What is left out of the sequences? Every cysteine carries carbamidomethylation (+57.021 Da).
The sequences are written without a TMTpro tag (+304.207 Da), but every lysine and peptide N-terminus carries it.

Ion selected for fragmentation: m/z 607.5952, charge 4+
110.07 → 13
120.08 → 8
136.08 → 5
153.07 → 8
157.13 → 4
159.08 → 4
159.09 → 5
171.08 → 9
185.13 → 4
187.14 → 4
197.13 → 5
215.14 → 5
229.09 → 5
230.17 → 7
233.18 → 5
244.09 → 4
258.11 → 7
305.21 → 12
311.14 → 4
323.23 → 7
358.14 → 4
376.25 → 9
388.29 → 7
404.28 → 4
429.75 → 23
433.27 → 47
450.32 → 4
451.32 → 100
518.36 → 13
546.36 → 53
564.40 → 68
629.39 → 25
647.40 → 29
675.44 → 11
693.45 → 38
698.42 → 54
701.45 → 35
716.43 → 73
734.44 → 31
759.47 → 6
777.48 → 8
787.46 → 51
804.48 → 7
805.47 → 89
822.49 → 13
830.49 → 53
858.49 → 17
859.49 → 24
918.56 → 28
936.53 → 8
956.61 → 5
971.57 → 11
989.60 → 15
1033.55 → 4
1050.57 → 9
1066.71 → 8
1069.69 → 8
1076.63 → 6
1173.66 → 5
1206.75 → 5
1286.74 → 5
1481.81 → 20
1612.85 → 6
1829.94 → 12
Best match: AGITSALASSTLNNEELK
Posterior probability: 99%
Modified residues: only the fixed ones; Formula: C92[13C]14H181N23[15N]4O36; Calculated mass: 2426.3514 Da; Precursor error: +0.1 ppm; Explained intensity: 67%; Bonds covered: 15 of 17; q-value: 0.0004; From protein: Protein unc-13 homolog A (Unc13a, Q62768); Taxon: Rattus norvegicus; Precursor neutral mass: 2426.352 Da
Assignments:
ion	m/z
int(AL-CO)	157.13
int(SA)	159.08
int(AL)	185.13
int(IT-CO)	187.14
int(IT-H2O)	197.13
int(IT)	215.14
int(NN)	229.09
int(NE)	244.09
whole tag	305.21
int(NNE)	358.14
b1	376.25
b2	433.27
y1	451.32
a3	518.36
b3	546.36
y2	564.40
b4-H2O	629.39
b4	647.40
y3-H2O	675.44
y3	693.45
b5-H2O	716.43
b5	734.44
a6	777.48
b6-H2O	787.46
y4-H2O	804.48
b6	805.47
y4	822.49
b7	918.56
y5	936.53
b8	989.60
y6-NH3	1033.55
y6	1050.57
b9	1076.63

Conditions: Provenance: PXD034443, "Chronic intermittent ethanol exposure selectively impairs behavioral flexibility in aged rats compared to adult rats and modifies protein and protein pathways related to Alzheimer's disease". Taxonomy: Rattus norvegicus. Experimental condition: material: hippocampus; time: aged (70 weeks old at start); tmt mix: ethanol gavage and water gavage rats; fraction: 6. The proteins had been digested by trypsin. Acquisition instrument: Q Exactive HF.